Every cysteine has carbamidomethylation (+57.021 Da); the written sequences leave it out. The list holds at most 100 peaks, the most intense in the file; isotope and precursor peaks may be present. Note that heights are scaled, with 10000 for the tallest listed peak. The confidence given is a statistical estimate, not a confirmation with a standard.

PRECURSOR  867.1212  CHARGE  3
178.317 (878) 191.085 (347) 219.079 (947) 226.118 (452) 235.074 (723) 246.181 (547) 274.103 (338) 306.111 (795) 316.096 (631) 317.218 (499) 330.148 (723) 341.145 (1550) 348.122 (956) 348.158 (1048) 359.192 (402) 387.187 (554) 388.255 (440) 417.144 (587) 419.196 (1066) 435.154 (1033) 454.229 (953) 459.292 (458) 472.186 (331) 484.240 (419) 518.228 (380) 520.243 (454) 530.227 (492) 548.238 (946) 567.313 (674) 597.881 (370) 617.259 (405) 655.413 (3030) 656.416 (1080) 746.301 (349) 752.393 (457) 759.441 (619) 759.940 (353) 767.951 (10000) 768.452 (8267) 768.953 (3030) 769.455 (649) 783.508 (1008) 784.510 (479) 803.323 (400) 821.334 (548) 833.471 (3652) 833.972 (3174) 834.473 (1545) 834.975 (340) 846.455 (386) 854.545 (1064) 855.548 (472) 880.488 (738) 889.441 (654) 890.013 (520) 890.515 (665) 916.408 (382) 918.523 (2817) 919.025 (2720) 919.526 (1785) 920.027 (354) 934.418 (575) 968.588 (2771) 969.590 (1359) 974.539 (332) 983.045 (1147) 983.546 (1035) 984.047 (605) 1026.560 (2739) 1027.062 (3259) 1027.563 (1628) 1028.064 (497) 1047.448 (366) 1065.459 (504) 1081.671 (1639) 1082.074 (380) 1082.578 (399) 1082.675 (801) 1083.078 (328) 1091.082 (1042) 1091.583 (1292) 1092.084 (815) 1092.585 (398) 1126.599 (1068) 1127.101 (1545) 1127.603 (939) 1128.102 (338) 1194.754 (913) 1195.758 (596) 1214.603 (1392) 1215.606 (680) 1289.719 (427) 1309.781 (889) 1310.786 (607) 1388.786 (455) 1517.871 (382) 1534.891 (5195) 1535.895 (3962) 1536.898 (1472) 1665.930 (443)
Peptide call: LSM(ox)AESEGLMPQDLINAKPVAAAVK
Certainty: confident, 99%
PTMs: oxidation on M3
Elemental formula: C112H191N29O37S2
Matched intensity: 93%
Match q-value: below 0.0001
Precursor neutral mass: 2598.342 Da
Stretches of unproven order: L1-M3, P11-Q12, P19-V20, V24-K25
Fragment matches:
767.951 → y15 2+
768.452 → y15 2+ 13C
1534.891 → y15
1535.895 → y15 13C
833.471 → y16 2+
1027.062 → y20 2+ 13C
833.972 → y16 2+ 13C
655.413 → y7
768.953 → y15 2+ 13C2
918.523 → y18 2+
968.588 → y10
1026.560 → y20 2+
919.025 → y18 2+ 13C
919.526 → y18 2+ 13C2
1081.671 → y11
1027.563 → y20 2+ 13C2
341.145 → int(PQD)
834.473 → y16 2+ 13C2
1127.101 → y22 2+ 13C
1536.898 → y15 13C2
969.590 → y10 13C
1091.583 → y21 2+ 13C
983.045 → y19 2+
656.416 → y7 13C
1126.599 → y22 2+
419.196 → b4
854.545 → y9
348.158 → b3
1091.082 → y21 2+
983.546 → y19 2+ 13C
435.154 → int(SM(ox)AE)
783.508 → y8
348.122 → int(M(ox)AE)
454.229 → int(PQDL)
219.079 → int(M(ox)A)
548.238 → b5
1127.603 → y22 2+ 13C2
1194.754 → y12
1309.781 → y13
1092.084 → y21 2+ 13C2
1082.675 → y11 13C
306.111 → int(SM(ox)A)
235.074 → int(SM(ox))
330.148 → b3-H2O
567.313 → int(PQDLI)
890.515 → y17 2+ 13C
769.455 → y15 2+ 13C3
759.441 → y15-NH3 2+
1310.786 → y13 13C
984.047 → y19 2+ 13C2
1195.758 → y12 13C
934.418 → b9
387.187 → int(SEGL)
821.334 → b8
246.181 → y2
890.013 → y17 2+
1065.459 → b10
317.218 → y3
1028.064 → y20 2+ 13C3
530.227 → b5-H2O
784.510 → y8 13C
855.548 → y9 13C
459.292 → y5
520.243 → a5
226.118 → int(PQ)
1665.930 → y16
388.255 → y4
484.240 → b5-CH4SO
617.259 → b6-H2O
803.323 → b8-H2O
1082.578 → y21-H2O 2+ 13C
1092.585 → y21 2+ 13C3
1517.871 → y15-NH3
916.408 → b9-H2O
1082.074 → y21-H2O 2+
597.881 → y12 2+
1047.448 → b10-H2O
920.027 → y18 2+ 13C3
759.940 → y15-NH3 2+ 13C
746.301 → b7-H2O
191.085 → int(M(ox)A-CO)
834.975 → y16 2+ 13C3
1128.102 → y22 2+ 13C3
274.103 → int(SEG)
974.539 → y19-NH3 2+
472.186 → int(MPQD)
1083.078 → y21-H2O 2+ 13C2

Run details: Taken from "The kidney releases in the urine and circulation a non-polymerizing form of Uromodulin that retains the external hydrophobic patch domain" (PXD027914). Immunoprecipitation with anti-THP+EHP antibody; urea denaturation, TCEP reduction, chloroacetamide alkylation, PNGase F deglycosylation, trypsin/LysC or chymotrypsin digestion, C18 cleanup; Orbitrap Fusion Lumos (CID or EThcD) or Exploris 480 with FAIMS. Sample details: organism: Homo sapiens; method: Orbitrap Fusion Lumos, trypsin digest, EThcD. For digestion, trypsin was used. For these spectra the fragmentation method was HCD.